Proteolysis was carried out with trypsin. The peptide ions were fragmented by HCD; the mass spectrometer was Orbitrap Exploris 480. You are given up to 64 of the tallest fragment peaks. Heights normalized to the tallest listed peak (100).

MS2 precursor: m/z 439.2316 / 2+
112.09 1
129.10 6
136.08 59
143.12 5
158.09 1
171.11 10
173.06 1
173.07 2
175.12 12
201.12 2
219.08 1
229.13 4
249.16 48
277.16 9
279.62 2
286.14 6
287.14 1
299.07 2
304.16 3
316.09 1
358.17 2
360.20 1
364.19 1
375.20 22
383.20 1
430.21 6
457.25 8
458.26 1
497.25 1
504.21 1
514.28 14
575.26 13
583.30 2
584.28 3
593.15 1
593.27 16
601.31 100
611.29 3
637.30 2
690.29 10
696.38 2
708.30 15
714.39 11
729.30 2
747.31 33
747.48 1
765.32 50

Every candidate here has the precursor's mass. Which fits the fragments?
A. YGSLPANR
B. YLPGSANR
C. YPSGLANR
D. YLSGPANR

Option D: YLSGPANR. How many b and y ions match? 5 for A, 5 for B, 3 for C and 9 for D.

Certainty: 99%
Peaks accounted for: y1 (175.12), y3 (360.20), y4 (457.25), y4^2+ (229.13), y5 (514.28), y6 (601.31), y7 (714.39), b2 (277.16), b3 (364.19), y1-NH3 (158.09), y5-NH3 (497.25), y6-H2O (583.30), y6-NH3 (584.28), y7-H2O (696.38), a2 (249.16), internal-LS (201.12), R-NH3 immonium (112.09), Y immonium (136.08)